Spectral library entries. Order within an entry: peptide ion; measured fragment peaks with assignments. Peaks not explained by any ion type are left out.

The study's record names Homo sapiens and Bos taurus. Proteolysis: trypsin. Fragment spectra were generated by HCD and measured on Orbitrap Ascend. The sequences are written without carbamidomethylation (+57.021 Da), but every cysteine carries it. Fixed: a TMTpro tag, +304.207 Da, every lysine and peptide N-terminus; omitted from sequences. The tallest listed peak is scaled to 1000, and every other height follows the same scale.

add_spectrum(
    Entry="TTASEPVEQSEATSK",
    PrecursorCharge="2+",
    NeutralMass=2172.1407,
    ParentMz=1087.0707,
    peakList={305.2138: (144, "tag ion"), 406.2586: (338, "b1+"), 451.3150: (272, "y1+"), 507.3046: (191, "b2+"), 538.3527: (337, "y2+"), 550.3379: (51, "a3+"), 578.3363: (278, "b3+"), 639.3970: (323, "y3+"), 665.3731: (162, "b4+"), 710.4365: (225, "y4+"), 766.4219: (104, "a5+"), 794.4119: (1000, "b5+"), 839.4726: (121, "y5+"), 891.4711: (54, "b6+"), 926.5076: (272, "y6+"), 1037.5371: (88, "y7-NH3+"), 1054.5596: (177, "y7+"), 1078.0536: (308, "p-H2O++"), 1078.5640: (625, "p-NH3++"), 1119.5897: (230, "b8+"), 1183.5994: (227, "y8+"), 1247.6351: (96, "b9+"), 1379.7299: (686, "y10+"), 1463.7041: (159, "b11+"), 1508.7806: (84, "y11+"), 1534.7312: (140, "b12+"), 1595.7947: (165, "y12+")}
)
Estimated confidence: confident

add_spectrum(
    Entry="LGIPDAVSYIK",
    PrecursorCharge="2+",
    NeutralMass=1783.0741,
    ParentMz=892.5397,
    peakList={305.2112: (172, "tag ion"), 390.2995: (87, "a1+"), 418.2946: (359, "b1+"), 451.3156: (526, "y1+"), 475.3137: (392, "b2+"), 560.4013: (196, "a3+"), 564.4025: (167, "y2+"), 588.3966: (1000, "b3+"), 598.8367: (41, "y8++"), 727.4543: (92, "y3+"), 800.4803: (195, "b5+"), 814.4857: (291, "y4+"), 883.5117: (136, "p-H2O++"), 884.0251: (96, "p-NH3++"), 913.5500: (89, "y5+"), 970.5773: (166, "b7+"), 984.6001: (245, "y6+"), 1178.6462: (48, "y8-H2O+"), 1196.6671: (962, "y8+"), 1202.6664: (67, "b9-H2O+"), 1220.6876: (46, "b9+"), 1333.7494: (172, "b10+"), 1366.7767: (227, "y10+")}
)
Estimated confidence: confident

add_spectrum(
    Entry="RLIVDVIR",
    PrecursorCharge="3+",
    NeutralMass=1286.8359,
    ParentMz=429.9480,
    peakList={157.1066: (36, "y1-H2O+"), 158.0905: (197, "y1-NH3+"), 175.1174: (1000, "y1+"), 231.1590: (190, "b1++"), 271.1731: (113, "y2-NH3+"), 288.2004: (59, "y2+"), 305.2124: (79, "tag ion"), 344.2439: (38, "b3++"), 387.2674: (632, "y3+"), 451.2894: (949, "b5++"), 500.8218: (349, "b6++"), 502.2977: (268, "y4+"), 557.3682: (426, "b7++"), 601.3611: (305, "y5+"), 670.4462: (125, "b3-NH3+"), 714.4435: (146, "y6+"), 827.5274: (212, "y7+")}
)
Estimated confidence: confident

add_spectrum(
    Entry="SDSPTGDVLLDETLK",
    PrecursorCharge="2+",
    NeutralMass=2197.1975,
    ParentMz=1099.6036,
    peakList={305.2120: (293, "tag ion"), 392.2437: (199, "b1+"), 451.3158: (881, "y1+"), 507.2681: (1000, "b2+"), 564.3986: (237, "y2+"), 594.3081: (585, "b3+"), 665.4442: (232, "y3+"), 776.4684: (76, "y4-H2O+"), 792.4086: (139, "b5+"), 794.4827: (507, "y4+"), 849.4366: (79, "b6+"), 909.5112: (356, "y5+"), 964.4505: (581, "b7+"), 1022.5942: (313, "y6+"), 1063.5170: (290, "b8+"), 1090.5730: (274, "p-H2O++"), 1091.0914: (663, "p-NH3++"), 1135.6788: (258, "y7+"), 1234.7277: (278, "y8+"), 1289.6931: (268, "b10+"), 1533.7490: (141, "b12+"), 1604.8820: (205, "y12+"), 1634.7971: (101, "b13+"), 1635.8053: (140, "b13+ isotope"), 1691.9095: (326, "y13+")}
)
Estimated confidence: confident